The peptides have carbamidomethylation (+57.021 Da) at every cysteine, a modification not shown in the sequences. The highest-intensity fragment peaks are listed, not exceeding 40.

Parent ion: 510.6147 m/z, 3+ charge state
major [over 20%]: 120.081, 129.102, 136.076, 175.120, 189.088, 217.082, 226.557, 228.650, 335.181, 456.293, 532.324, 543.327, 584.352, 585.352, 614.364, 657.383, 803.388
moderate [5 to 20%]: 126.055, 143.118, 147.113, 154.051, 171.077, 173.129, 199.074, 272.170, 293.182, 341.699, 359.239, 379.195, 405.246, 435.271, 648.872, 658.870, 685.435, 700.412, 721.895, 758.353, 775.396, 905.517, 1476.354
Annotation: 175.12 [y1]; 359.24 [y3]; 456.29 [y4]; 228.65 [y4^2+]; 543.33 [y5]; 272.17 [y5^2+]; 614.36 [y6]; 657.38 [y12^2+]; 721.90 [y13^2+]; 217.08 [b2]; 803.39 [b7]; 648.87 [y12-NH3^2+]; 199.07 [b2-H2O]; 189.09 [a2]; 775.40 [a7]
ID: SESLRTELASPLAR
Confidence: confident
PTMs: none
Theoretical neutral mass: 1528.8209 Da
Mass error: +0.9 ppm
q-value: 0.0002
From protein: Structural maintenance of chromosomes protein (FOMPIDRAFT_1037945, S8DX93)
Position in protein: 766-779
Neutral mass: 1528.822 Da
Stretches of unproven order: S3-E7, L12-A13

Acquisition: Origin (species): Fomitopsis pinicola. Proteins were proteolysed with trypsin. Spectra were acquired on Orbitrap Exploris 480.